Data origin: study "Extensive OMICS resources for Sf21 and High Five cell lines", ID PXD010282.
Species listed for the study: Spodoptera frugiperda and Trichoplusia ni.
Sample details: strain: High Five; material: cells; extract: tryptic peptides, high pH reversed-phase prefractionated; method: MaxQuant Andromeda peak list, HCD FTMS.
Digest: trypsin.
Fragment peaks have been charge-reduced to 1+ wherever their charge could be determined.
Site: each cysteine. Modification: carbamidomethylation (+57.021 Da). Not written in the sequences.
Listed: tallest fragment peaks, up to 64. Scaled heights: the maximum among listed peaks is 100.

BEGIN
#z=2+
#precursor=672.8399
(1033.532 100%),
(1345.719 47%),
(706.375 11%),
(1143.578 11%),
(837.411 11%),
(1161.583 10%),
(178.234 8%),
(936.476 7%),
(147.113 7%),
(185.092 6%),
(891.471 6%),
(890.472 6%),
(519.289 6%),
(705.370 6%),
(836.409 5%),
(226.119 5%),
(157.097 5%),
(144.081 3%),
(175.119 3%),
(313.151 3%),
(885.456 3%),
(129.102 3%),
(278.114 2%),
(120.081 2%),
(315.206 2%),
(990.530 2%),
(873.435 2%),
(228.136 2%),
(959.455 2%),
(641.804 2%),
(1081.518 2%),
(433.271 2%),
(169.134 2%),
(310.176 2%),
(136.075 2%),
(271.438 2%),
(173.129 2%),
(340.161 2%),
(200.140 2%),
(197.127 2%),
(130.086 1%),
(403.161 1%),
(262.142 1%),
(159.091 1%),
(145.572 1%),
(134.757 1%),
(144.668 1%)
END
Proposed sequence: SPQPVMWSSVAR
Estimated confidence: 0.99
Calculated monoisotopic mass: 1343.6656 Da | Share of listed intensity explained: 12% | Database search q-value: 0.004 | From protein: Uncharacterized abhydrolase domain-containing protein DDB_G0269086-like (LOC113499605, A0A7E5W617) | Protein positions: 188-199 | Taxon: Trichoplusia ni | Precursor neutral mass: 1343.665 Da | Residues whose order the peaks leave open: S1-P2, P4-V5, S8-A11
Labelled peaks: 157.097 [a2] | 159.091 [Imm-W] | 175.119 [y1] | 185.092 [b2] | 313.151 [b3] | 519.289 [y5] | 705.370 [y6] | 836.409 [y7] | 1081.518 [b10-H2O]